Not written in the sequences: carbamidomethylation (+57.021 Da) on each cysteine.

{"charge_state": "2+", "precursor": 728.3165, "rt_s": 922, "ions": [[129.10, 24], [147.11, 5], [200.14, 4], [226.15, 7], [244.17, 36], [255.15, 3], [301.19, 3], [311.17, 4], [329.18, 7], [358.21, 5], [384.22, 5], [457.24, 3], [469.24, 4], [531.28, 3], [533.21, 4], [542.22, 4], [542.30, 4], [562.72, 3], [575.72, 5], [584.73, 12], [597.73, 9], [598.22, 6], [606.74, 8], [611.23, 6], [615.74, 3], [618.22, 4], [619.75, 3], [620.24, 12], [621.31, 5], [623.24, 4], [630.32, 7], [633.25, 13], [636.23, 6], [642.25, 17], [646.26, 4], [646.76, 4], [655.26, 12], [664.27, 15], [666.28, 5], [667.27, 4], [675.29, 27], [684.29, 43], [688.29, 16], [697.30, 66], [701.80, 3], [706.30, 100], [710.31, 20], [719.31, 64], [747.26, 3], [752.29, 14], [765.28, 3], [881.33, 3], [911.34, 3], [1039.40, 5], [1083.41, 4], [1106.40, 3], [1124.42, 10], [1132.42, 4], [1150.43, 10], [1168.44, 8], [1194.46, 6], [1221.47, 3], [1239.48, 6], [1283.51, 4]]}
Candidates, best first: {"KAEGAATEEEGTPK with a calcium ion in place of two protons (+37.947 Da); the site is not settled": "90%"}
Protein match: Brain acid soluble protein 1 (BASP1, P80723)
Location: 25-38
Organism: Homo sapiens
Measured neutral mass: 1454.618 Da
Fragment matches:
129.10	y(1)-H2O
147.11	y(1)
200.14	b(2)
226.15	y(2)-H2O
244.17	y(2)
301.19	a(3)
311.17	b(3)-H2O
329.18	b(3)
384.22	y(4)-H2O
457.24	b(5)
531.28	y(5)
597.73	b(12)-H2O++
598.22	b(12)-NH3++
606.74	b(12)++
619.75	y(12)-H2O++
646.26	b(13)-H2O++
646.76	b(13)-H2O++ iso1
655.26	b(13)++
664.27	y(13)++
719.31	precursor-H2O++
911.34	y(8)-NH3
1194.46	b(12)-H2O

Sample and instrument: Taxonomy: Homo sapiens. For digestion, trypsin was used. How were the spectra acquired? On Q Exactive, using HCD.